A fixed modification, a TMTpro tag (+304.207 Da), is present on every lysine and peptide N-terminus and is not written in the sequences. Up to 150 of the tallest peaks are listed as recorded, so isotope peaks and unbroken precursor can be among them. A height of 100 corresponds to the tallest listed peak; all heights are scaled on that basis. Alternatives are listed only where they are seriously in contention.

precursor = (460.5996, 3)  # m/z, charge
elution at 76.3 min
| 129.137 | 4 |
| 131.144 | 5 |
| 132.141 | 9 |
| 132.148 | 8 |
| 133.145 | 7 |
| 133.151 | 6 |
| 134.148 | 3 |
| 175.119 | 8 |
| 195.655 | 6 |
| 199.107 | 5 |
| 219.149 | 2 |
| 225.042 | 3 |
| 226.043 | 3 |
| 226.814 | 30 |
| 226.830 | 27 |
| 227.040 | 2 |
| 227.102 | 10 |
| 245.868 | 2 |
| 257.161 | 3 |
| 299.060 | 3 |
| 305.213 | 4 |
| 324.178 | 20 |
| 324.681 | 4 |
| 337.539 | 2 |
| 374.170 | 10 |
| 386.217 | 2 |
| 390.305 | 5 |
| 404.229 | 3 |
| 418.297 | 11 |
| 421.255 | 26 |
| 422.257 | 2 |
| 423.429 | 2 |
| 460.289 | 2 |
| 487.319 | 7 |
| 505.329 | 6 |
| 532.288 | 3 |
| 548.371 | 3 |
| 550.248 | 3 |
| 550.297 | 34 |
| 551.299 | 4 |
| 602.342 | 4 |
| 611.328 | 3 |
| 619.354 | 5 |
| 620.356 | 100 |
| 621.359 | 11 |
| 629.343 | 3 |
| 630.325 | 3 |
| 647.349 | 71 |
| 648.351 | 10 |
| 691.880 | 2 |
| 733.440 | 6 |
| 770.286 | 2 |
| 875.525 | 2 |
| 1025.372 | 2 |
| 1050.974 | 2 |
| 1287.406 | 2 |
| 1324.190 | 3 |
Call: ISDIPEFVR (99%)
Modifications: only the fixed ones | Chemical formula: C57[13C]7H103N13[15N]2O18 | Calculated mass: 1378.7781 Da | Mass error: -0.8 ppm | Matched intensity: 78% | Bond coverage: 7 of 8 | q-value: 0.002 | Observed mass: 1378.777 Da | Order taken from the database: F7-V8
Fragment assignments: 129.137 -> tag reporter, 131.144 -> tag reporter, 132.141 -> tag reporter, 132.148 -> tag reporter, 133.145 -> tag reporter, 133.151 -> tag reporter, 134.148 -> tag reporter, 175.119 -> y1, 199.107 -> int. PE-28, 227.102 -> int. PE, 257.161 -> y2-17, 305.213 -> whole tag, 324.178 -> y5^2+, 324.681 -> y5^2+ iso1, 374.170 -> int. PEF, 390.305 -> a1, 404.229 -> y3-17, 418.297 -> b1, 421.255 -> y3, 422.257 -> y3 iso1, 487.319 -> b2-18, 505.329 -> b2, 532.288 -> y4-18, 550.297 -> y4, 551.299 -> y4 iso1, 602.342 -> b3-18, 620.356 -> b3, 621.359 -> b3 iso1, 629.343 -> y5-18, 630.325 -> y5-17, 647.349 -> y5, 648.351 -> y5 iso1, 733.440 -> b4

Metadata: The enzyme used for digestion was trypsin. The mass spectrometer used for acquisition was Orbitrap Fusion Lumos.